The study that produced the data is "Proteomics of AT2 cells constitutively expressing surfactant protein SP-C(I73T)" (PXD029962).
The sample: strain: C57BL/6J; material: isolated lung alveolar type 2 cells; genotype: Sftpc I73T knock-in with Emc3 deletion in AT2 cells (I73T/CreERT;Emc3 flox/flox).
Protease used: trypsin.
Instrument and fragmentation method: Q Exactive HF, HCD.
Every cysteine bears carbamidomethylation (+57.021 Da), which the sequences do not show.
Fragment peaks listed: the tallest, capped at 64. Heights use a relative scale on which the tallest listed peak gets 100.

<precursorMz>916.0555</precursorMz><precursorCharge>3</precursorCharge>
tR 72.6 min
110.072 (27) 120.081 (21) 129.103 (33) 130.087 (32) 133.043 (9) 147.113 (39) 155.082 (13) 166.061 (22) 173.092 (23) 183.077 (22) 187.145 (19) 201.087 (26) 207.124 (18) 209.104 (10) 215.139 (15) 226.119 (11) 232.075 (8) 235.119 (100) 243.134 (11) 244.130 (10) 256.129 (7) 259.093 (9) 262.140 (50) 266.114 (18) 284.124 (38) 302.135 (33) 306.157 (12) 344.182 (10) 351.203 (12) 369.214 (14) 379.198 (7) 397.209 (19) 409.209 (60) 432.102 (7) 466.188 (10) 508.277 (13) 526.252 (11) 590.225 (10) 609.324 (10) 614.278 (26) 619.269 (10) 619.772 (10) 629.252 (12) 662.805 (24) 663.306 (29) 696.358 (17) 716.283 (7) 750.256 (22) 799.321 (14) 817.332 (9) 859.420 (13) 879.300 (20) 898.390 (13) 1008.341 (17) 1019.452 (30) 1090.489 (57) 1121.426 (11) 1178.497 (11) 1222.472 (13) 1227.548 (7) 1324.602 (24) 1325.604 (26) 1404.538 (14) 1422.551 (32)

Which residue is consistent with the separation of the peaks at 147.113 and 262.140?
gap=115.027; residue=aspartate (D); residue mass=115.027

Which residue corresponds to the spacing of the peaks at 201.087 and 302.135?
Gap 101.048: threonine (T), residue mass 101.048.

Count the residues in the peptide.
Number of residues: 23.

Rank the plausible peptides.
  EATLEECCAKDDPHACYSTVFDK (0.99)

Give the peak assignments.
[(110.072, "H immonium"), (120.081, "F immonium"), (129.103, "y1-H2O"), (130.087, "y1-NH3"), (133.043, "C(cam) immonium"), (147.113, "y1"), (173.092, "a2"), (183.077, "b2-H2O"), (187.145, "TL-CO internal"), (201.087, "b2"), (207.124, "PH-CO internal"), (209.104, "HA internal"), (215.139, "TL internal"), (232.075, "CA internal"), (235.119, "PH internal"), (243.134, "LE internal"), (244.130, "y2-H2O"), (259.093, "EE internal"), (262.140, "y2"), (284.124, "b3-H2O"), (302.135, "b3"), (306.157, "PHA internal"), (344.182, "TLE internal"), (397.209, "b4-H2O"), (409.209, "y3"), (466.188, "PHAC internal"), (508.277, "y4"), (526.252, "b5-H2O"), (609.324, "y5"), (614.278, "y10^2+"), (629.252, "PHACY internal"), (662.805, "y11^2+"), (663.306, "y11^2+ isotope"), (696.358, "y6"), (716.283, "PHACYS internal"), (859.420, "y7"), (1019.452, "y8"), (1090.489, "y9"), (1227.548, "y10"), (1324.602, "y11"), (1325.604, "y11 isotope"), (1404.538, "b12-H2O"), (1422.551, "b12")]